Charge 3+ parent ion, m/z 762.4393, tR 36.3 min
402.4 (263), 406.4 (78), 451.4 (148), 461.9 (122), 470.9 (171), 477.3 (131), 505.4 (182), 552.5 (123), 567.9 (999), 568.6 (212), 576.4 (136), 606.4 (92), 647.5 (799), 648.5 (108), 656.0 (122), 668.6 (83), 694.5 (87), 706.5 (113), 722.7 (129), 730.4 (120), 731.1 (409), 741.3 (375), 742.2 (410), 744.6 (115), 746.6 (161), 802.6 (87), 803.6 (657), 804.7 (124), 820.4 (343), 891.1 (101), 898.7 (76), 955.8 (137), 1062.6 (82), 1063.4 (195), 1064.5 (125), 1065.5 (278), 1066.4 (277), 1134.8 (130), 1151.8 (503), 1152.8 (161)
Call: [TMTpro]-AEAAPPGPGVPPHPPGTK[TMTpro] (99%)
Chemical formula: C92[13C]14H167N23[15N]4O28
Error: +5.9 ppm
Explained intensity: 55%
Backbone bonds with an ion: 11 of 17
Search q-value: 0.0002
Precursor neutral mass: 2284.296 Da
Stretches of unproven order: P6-G7, P8-V10, P15-G16
Fragment matches: 402.4 is y5^2 | 451.4 is y1 | 470.9 is y6^2 | 505.4 is b2 | 552.5 is y2 | 576.4 is b3 or b10^2 | 647.5 is b4 | 648.5 is b4+i | 694.5 is y11^2 | 706.5 is y4 | 742.2 is b13^2 | 744.6 is b5 | 803.6 is y5 | 804.7 is y5+i | 820.4 is y14^2 | 891.1 is y16^2 | 898.7 is b7 | 955.8 is y17^2 | 1134.8 is y8 | 1151.8 is b10 | 1152.8 is b10+i

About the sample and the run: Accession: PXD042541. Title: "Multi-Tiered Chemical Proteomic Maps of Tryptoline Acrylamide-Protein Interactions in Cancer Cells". This sample is of Homo sapiens origin. enzyme=trypsin. Fragmentation = CID. Low-resolution MS/MS; allow 0.5 m/z on fragment masses.